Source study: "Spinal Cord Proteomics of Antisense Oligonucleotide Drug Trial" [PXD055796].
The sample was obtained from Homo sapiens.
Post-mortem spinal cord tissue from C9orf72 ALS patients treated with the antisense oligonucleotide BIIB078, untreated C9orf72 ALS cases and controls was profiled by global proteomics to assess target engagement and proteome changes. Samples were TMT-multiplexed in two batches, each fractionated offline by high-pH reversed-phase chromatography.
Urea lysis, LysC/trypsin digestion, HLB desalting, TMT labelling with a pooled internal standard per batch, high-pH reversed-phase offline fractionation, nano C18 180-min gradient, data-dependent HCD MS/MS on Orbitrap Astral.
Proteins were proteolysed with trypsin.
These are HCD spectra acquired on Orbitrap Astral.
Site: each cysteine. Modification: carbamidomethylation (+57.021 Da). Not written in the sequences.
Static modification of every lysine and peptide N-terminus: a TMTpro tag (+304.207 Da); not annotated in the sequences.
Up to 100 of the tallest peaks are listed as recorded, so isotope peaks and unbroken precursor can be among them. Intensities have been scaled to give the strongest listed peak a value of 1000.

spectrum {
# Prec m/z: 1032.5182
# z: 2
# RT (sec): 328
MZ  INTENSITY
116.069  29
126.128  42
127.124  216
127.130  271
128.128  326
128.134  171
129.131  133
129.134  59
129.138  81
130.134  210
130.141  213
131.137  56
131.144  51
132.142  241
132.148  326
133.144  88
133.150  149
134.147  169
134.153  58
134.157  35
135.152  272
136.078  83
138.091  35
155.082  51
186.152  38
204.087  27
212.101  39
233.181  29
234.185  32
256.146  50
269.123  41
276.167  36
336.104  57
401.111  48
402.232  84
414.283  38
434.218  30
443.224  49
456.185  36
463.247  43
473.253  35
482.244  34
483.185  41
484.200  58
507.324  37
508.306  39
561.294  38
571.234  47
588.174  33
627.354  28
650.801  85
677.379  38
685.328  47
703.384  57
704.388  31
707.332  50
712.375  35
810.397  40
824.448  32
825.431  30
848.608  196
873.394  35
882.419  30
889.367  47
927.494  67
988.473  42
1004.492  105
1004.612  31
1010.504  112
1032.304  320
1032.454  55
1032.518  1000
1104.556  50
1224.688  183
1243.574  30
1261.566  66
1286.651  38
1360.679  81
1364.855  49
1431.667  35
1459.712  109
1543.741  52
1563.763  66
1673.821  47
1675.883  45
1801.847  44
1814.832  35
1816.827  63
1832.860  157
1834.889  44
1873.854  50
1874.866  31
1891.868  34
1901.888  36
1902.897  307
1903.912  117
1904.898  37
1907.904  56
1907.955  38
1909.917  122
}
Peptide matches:
- GQDVVQEWQETSPTR, very likely, 90%
PTMs: only the fixed ones | Monoisotopic mass: 2063.0244 Da | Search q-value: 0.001 | From protein: Microtubule-associated protein 1A (MAP1A, P78559) | Taxon: Homo sapiens
Assigned peaks:
mz,ion
276.167,y2
561.294,y5
1004.492,y8
1261.566,y10
1459.712,y12
443.224,y4-NH3
1243.574,y10-H2O
1673.821,b12-H2O
1032.518,parent 2+
126.128,reporter
127.124,reporter
127.130,reporter
128.128,reporter
128.134,reporter
129.131,reporter
129.134,reporter
129.138,reporter
130.134,reporter
130.141,reporter
131.137,reporter
131.144,reporter
132.142,reporter
132.148,reporter
133.144,reporter
133.150,reporter
134.147,reporter
134.153,reporter
134.157,reporter
135.152,reporter